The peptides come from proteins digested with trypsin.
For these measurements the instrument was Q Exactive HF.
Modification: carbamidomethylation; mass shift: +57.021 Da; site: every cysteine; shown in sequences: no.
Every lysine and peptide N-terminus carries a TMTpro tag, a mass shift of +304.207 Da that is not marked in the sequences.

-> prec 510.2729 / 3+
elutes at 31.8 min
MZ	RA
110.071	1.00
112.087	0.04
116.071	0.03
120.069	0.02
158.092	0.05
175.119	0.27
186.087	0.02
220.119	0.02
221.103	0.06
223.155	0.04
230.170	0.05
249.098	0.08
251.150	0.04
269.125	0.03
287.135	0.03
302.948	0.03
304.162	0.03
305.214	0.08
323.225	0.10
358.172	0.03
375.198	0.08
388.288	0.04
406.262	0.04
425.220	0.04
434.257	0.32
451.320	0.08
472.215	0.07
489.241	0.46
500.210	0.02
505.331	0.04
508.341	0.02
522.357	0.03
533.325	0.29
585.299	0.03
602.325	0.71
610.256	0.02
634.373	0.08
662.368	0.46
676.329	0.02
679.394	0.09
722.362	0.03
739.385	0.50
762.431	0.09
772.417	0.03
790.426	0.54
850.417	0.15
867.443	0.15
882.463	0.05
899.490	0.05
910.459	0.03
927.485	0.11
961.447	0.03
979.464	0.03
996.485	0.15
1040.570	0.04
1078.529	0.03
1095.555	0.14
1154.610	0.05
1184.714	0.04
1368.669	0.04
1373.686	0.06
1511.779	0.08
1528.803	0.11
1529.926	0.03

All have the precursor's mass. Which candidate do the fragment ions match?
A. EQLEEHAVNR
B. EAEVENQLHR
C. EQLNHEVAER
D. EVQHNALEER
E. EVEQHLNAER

EVEQHLNAER, choice E.

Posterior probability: 99%
Peak labels: 110.071 = imm H | 112.087 = imm R-NH3 | 158.092 = y1-NH3+ | 175.119 = y1+ | 186.087 = NA internal | 223.155 = HL-CO internal | 251.150 = HL internal | 287.135 = y2-NH3+ | 304.162 = y2+ | 305.214 = whole tag | 358.172 = y3-NH3+ | 375.198 = y3+ | 406.262 = a1+ | 425.220 = y7-H2O++ | 434.257 = b1+ | 472.215 = y4-NH3+ | 489.241 = y4+ | 505.331 = a2+ | 533.325 = b2+ | 585.299 = y5-NH3+ | 602.325 = y5+ | 634.373 = a3+ | 662.368 = b3+ | 722.362 = y6-NH3+ | 739.385 = y6+ | 762.431 = a4+ | 772.417 = b4-H2O+ | 790.426 = b4+ | 850.417 = y7-NH3+ | 867.443 = y7+ | 899.490 = a5+ | 910.459 = b5-NH3+ | 927.485 = b5+ | 979.464 = y8-NH3+ | 996.485 = y8+ | 1040.570 = b6+ | 1078.529 = y9-NH3+ | 1095.555 = y9+ | 1154.610 = b7+ | 1528.803 = prec+